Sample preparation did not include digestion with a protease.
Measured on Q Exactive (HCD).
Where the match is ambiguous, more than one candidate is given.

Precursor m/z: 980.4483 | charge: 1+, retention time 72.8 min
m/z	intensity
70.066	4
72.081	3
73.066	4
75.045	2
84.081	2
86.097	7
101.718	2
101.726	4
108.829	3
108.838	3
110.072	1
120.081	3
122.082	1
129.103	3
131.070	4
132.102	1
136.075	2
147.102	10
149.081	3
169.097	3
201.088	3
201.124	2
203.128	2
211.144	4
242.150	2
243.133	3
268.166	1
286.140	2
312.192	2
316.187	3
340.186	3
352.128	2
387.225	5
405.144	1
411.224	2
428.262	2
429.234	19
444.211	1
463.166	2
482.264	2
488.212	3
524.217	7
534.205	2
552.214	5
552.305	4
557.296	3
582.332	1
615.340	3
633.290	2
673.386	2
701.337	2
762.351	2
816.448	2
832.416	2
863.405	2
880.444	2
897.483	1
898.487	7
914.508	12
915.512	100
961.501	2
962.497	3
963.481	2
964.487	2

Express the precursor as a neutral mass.
First m/z − 1.00728, then × 1: 979.441 Da.

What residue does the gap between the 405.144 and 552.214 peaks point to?
Measured gap 147.070 versus residue mass 147.068: a match to phenylalanine (F).

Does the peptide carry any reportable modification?
Yes, the peptide bears oxidation on M3.

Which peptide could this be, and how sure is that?
* AEM[+15.9949]GFPLEA - 90%

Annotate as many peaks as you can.
imm(P) at 70.07, imm(L/I) at 86.10, imm(F) at 120.08, b2 at 201.09, b4 at 405.14, y4-H2O at 411.22, y4 at 429.23, b5-CH4SO at 488.21, a5 at 524.22, b5-H2O at 534.21, b5 at 552.21, b7 at 762.35

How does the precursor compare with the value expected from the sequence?
The m/z calculates to 980.4394, so the error is +9.1 ppm.

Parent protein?
Ubiquitin carboxyl-terminal hydrolase 13 (USP13, Q92995), residues 662 to 670.